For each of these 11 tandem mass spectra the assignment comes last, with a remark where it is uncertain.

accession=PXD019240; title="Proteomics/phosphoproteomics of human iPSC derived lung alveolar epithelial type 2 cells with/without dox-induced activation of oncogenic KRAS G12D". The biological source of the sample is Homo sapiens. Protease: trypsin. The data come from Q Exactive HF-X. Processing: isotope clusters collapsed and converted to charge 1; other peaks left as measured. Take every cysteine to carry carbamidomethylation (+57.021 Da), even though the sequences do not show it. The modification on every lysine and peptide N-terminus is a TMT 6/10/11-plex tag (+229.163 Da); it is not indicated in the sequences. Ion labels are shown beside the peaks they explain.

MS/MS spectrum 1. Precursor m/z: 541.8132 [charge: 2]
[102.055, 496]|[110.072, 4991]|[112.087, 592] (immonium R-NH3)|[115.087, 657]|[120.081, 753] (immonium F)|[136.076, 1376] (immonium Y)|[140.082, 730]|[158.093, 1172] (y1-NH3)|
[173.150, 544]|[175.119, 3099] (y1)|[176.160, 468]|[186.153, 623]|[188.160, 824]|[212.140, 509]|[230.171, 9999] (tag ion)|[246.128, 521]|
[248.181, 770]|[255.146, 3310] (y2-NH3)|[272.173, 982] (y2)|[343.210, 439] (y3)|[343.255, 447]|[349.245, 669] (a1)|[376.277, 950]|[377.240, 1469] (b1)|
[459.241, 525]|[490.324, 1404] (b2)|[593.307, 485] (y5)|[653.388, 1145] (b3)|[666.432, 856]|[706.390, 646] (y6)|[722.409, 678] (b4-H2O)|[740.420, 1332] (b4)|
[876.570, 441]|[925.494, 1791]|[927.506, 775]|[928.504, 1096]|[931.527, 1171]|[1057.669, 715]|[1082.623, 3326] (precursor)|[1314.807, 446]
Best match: FLYSAPR (prob. 90%)
PTMs: only the fixed ones
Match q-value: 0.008
Taxon: Homo sapiens
Order not fixed by the main ion series: none

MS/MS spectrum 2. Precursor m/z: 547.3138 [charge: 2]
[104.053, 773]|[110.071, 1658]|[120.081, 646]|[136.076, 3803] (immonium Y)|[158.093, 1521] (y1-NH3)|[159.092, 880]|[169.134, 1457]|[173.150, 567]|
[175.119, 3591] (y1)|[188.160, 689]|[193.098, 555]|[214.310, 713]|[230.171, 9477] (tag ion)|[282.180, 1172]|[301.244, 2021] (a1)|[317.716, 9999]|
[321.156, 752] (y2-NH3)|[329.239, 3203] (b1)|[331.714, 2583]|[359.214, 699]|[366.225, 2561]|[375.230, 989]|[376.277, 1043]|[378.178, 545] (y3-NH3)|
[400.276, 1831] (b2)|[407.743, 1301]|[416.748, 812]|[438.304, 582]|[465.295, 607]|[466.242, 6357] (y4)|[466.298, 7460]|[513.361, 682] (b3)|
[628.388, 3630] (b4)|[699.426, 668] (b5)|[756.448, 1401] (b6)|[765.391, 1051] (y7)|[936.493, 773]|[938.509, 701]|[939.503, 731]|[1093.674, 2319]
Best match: VAIDAGYR (prob. 90%)
PTMs: only the fixed ones
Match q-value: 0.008
Taxon: Homo sapiens
Order not fixed by the main ion series: none

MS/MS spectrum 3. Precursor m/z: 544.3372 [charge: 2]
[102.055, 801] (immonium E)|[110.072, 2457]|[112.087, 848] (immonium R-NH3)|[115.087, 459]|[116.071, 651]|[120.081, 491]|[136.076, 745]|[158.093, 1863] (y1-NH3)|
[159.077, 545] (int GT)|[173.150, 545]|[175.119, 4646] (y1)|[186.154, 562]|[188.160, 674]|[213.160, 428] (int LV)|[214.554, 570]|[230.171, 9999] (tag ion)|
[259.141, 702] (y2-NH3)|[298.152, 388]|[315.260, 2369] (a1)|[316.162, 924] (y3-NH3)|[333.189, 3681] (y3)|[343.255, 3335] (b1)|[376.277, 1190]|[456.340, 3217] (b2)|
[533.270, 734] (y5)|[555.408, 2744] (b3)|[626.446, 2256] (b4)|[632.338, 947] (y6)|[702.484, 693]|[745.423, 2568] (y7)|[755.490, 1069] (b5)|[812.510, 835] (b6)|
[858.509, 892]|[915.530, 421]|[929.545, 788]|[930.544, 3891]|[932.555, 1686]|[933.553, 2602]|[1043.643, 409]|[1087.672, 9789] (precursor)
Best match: ILVAEGTR (prob. 95%)
PTMs: only the fixed ones
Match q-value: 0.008
Taxon: Homo sapiens
Order not fixed by the main ion series: none

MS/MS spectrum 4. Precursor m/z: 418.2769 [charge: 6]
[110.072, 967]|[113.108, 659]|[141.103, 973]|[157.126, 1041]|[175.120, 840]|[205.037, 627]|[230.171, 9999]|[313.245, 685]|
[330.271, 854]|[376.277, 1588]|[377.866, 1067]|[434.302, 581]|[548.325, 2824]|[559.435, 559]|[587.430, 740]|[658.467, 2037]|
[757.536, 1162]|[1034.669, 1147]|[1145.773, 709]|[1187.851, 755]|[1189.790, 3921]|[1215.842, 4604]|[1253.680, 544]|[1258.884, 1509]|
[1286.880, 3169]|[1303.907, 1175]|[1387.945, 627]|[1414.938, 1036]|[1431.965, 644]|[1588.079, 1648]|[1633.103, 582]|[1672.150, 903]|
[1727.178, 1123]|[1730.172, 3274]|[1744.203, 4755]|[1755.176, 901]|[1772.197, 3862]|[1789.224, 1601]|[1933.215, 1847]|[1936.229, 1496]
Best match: unknown

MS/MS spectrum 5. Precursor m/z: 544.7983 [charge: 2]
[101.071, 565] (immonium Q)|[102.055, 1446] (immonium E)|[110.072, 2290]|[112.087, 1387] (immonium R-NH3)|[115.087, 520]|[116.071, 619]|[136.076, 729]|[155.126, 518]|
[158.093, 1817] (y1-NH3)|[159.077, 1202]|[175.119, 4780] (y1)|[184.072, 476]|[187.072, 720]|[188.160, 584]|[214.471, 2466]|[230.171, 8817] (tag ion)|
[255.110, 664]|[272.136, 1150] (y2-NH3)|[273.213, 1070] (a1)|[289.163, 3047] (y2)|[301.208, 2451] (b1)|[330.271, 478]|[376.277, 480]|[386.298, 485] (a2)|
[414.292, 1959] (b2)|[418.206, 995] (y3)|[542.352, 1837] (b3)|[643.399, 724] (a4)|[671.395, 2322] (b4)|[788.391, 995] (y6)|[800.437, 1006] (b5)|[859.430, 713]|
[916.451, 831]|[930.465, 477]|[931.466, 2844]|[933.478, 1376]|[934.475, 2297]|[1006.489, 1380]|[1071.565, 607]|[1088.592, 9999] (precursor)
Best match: ALQEENR (prob. 85%) or other (prob. 15%)
PTMs: only the fixed ones
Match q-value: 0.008
Taxon: Homo sapiens
Order not fixed by the main ion series: none

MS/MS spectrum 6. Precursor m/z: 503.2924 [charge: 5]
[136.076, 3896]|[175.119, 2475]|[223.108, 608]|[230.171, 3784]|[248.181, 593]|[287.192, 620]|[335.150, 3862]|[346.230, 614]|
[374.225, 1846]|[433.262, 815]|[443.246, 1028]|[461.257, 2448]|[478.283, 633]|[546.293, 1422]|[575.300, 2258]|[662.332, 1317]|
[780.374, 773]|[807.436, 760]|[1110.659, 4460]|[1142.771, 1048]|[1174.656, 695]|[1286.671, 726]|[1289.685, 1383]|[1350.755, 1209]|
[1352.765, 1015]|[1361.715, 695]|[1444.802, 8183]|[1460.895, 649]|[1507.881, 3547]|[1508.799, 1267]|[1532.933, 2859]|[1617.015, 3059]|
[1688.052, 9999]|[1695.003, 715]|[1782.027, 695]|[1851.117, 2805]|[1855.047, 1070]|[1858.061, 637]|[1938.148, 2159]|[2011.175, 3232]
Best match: unknown

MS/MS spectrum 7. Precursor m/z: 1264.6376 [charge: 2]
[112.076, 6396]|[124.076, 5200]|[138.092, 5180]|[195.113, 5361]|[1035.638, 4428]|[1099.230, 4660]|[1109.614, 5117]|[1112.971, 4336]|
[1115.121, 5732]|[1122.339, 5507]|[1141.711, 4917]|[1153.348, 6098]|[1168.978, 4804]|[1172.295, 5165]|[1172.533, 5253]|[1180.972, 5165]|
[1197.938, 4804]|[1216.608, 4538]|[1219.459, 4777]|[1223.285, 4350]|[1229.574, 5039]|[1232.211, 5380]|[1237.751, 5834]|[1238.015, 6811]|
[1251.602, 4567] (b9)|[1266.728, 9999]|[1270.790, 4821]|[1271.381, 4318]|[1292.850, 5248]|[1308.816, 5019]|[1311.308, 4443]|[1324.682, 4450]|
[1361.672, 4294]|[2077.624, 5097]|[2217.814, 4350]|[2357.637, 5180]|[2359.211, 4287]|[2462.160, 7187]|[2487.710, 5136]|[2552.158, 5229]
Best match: AM[+15.9949]LNISESCRSPEERM[+15.9949]K (prob. 60%) or other (prob. 40%)

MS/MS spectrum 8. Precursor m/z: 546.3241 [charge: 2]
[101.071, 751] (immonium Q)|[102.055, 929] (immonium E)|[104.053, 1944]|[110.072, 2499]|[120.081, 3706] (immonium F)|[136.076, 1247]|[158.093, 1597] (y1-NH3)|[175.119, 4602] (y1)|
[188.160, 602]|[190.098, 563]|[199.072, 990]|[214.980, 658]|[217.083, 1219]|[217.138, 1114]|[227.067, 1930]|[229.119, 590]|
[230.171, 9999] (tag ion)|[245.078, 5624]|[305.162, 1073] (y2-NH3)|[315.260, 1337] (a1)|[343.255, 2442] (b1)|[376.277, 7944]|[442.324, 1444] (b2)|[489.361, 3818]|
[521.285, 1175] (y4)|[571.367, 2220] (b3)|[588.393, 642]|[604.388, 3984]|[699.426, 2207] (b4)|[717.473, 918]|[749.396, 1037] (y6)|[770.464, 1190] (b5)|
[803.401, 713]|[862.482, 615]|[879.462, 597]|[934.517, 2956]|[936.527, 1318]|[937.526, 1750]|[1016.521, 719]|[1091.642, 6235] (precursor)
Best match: LVEQAFR (prob. 85%) or other (prob. 15%)
PTMs: only the fixed ones
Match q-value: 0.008
Order not fixed by the main ion series: none

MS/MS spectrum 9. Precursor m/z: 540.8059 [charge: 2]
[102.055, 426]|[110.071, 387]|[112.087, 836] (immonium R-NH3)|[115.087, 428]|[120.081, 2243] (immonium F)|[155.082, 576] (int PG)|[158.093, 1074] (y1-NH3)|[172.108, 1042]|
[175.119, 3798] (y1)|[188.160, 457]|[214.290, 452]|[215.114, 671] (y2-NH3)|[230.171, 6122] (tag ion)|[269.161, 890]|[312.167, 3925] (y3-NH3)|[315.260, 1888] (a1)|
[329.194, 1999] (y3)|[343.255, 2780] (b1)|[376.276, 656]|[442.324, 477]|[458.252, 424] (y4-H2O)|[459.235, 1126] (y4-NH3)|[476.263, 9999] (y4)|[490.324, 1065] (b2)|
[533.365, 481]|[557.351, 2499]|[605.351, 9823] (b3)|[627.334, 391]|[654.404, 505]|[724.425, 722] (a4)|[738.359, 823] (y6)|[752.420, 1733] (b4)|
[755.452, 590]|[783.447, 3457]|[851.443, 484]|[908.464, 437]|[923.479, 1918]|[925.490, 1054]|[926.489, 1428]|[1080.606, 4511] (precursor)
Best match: LFDFPGR (prob. 65%) or other (prob. 35%)

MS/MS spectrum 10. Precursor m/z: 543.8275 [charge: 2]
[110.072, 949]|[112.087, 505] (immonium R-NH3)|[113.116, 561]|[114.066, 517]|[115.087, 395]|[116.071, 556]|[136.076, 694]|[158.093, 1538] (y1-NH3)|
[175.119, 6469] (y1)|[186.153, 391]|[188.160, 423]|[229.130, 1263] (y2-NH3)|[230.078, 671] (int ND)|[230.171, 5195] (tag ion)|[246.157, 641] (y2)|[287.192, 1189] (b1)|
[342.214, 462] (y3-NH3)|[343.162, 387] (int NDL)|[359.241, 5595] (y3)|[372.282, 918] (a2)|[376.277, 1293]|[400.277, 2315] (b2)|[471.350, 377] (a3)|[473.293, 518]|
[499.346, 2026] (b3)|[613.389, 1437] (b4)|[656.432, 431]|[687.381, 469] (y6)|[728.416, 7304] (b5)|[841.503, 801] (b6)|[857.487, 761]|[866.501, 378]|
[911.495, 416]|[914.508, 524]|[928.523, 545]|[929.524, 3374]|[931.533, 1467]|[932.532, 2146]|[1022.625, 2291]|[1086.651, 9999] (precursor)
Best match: GLVNDLAR (prob. 95%)
PTMs: only the fixed ones
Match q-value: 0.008
Taxon: Homo sapiens
Order not fixed by the main ion series: none

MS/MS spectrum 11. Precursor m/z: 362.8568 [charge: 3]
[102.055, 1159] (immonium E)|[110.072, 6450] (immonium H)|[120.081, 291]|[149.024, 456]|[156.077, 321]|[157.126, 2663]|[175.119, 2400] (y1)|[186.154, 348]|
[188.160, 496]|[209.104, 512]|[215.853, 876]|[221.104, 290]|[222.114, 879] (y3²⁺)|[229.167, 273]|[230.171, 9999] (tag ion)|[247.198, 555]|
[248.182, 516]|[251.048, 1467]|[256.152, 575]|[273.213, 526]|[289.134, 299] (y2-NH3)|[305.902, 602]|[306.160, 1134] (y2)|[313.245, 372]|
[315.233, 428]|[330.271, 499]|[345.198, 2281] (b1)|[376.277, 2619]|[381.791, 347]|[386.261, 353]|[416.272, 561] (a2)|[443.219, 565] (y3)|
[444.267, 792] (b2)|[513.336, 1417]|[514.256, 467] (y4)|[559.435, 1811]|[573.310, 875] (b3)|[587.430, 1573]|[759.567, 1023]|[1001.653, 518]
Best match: DVEAHMR (prob. 90%)
PTMs: only the fixed ones
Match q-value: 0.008
Taxon: Homo sapiens
Order not fixed by the main ion series: none